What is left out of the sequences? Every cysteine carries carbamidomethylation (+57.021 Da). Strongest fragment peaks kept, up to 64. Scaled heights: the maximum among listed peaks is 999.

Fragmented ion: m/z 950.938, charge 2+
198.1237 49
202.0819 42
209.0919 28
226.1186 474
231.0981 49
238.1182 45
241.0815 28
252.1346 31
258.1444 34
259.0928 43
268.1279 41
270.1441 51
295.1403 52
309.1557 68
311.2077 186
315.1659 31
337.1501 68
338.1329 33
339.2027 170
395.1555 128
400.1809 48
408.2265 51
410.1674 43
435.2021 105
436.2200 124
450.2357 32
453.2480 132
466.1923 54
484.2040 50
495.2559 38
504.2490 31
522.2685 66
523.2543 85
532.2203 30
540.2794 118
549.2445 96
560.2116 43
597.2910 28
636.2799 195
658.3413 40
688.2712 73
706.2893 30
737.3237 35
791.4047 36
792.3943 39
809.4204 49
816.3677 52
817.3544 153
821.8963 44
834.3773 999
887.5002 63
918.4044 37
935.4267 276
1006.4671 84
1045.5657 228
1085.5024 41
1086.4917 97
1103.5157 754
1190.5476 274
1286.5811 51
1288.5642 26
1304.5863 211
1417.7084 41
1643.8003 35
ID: EEPGALNSPATPTSNCQK (0.99)
PTMs: only the fixed ones
Formula: C77H125N23O31S
Share of listed intensity explained: 77%
Bonds covered: 12 of 17
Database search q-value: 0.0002
Taxon: Homo sapiens
Stretches of unproven order: P3-A5, C16-K18
Fragment matches: 834.38 is y7, 1103.52 is y10, 226.12 is internal PGA, 935.43 is y8, 1190.55 is y11, 1304.59 is y12, 636.28 is y5, 339.20 is internal PGAL, 817.35 is y7-NH3, 453.25 is internal PGALN, 395.16 is b4-H2O, 540.28 is internal PGALNS, 435.20 is y3, 1086.49 is y10-NH3, 549.24 is y4, 1006.47 is y9, 688.27 is internal PTSNCQ, 466.19 is b5-H2O, 816.37 is y7-H2O, 1286.58 is y12-H2O, 270.14 is internal PAT, 484.20 is b5, 231.10 is a2, 400.18 is internal PTSN, 821.90 is y16^2+, 259.09 is b2, 560.21 is internal PTSNC, 202.08 is internal NS, 1085.50 is y10-H2O, 918.40 is y8-NH3, 737.32 is y6, 258.14 is y2-NH3, 338.13 is b3-H2O, 315.17 is internal LNS, 252.13 is internal PAT-H2O, 532.22 is y4-NH3, 241.08 is b2-H2O, 597.29 is b6

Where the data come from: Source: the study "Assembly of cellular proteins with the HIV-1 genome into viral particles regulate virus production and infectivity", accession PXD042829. The sample was sourced from Homo sapiens. Experimental condition: strain: SupT1; material: Flag immunoprecipitate from cell lysate. The proteins were cleaved with trypsin. The instrument in this experiment was Q Exactive. Note that fragments of known charge are reported as if singly charged.